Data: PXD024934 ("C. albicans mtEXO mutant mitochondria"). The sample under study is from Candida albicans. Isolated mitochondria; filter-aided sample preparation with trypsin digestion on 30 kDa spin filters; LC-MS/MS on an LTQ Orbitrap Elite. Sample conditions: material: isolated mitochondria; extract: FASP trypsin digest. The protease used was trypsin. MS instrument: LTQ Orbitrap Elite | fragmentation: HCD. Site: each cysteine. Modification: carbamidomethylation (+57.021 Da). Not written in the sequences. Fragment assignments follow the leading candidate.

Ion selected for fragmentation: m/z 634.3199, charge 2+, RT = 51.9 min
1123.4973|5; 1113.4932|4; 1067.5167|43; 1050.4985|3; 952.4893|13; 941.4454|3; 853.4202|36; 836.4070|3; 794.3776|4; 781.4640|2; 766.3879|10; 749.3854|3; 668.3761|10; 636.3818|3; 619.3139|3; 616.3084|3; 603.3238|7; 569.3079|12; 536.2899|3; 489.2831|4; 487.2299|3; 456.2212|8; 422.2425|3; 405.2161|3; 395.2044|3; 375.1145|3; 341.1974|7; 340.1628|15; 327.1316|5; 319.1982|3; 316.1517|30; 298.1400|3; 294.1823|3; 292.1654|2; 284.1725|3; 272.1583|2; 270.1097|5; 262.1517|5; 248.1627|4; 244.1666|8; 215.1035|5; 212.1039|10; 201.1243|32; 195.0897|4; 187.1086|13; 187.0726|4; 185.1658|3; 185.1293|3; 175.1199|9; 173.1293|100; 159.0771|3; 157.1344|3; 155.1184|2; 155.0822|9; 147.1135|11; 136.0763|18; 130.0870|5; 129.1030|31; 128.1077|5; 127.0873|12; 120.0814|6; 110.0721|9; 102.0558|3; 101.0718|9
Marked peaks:
136.08 imm. Y
173.13 a2
175.12 y1
187.11 internal-VS
201.12 b2
215.10 internal-VD
262.15 y2
298.14 b3-H2O
316.15 b3
489.28 y4
603.32 y5
766.39 y6
853.42 y7
952.49 y8
1050.50 y9-NH3
1067.52 y9
First choice: TVDVSYNNISR (confidence 99%)
Modifications: none
Chemical formula: C53H86N16O20
Monoisotopic mass: 1266.6204 Da
Matched intensity: 55%
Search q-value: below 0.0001
Protein match: Mitochondrial 37S ribosomal protein MRP21 (MRP21, Q5A1Z1)
Protein positions: 121-131
Order not shown by the fragments: T1-V2, N8-I9